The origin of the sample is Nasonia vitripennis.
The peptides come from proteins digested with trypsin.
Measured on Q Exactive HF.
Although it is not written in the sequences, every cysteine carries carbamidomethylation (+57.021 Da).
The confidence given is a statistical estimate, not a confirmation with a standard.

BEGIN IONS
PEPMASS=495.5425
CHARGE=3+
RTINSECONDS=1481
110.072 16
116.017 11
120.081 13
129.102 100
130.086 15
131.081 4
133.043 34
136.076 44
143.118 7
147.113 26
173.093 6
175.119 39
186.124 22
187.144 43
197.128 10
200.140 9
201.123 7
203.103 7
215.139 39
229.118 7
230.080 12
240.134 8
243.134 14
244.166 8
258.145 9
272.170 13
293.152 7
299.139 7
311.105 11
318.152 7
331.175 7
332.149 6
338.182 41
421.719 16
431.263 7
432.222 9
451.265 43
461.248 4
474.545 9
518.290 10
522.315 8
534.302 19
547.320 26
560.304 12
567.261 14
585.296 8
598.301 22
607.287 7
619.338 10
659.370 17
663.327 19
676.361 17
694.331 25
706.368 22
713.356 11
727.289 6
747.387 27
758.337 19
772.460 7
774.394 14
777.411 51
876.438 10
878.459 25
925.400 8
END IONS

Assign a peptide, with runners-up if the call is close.
GKYM(ox)ACCM(ox)LYR - 99%

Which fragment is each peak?
136.076: imm(Y)
451.265: y3
338.182: y2
175.119: y1
133.043: imm(C(cam))
694.331: y5-CH4SO
186.124: b2
598.301: y4
758.337: y5
534.302: y4-CH4SO
567.261: b5
432.222: b4-CH4SO
925.400: y7-CH4SO
331.175: b3-H2O
727.289: b6
Probably mixed in: KQAEQQLVEVNAK (3+), giving y1 147.113, y4 431.263, y5 560.304, b5 585.296, y6 659.370, b6 713.356, y7 772.460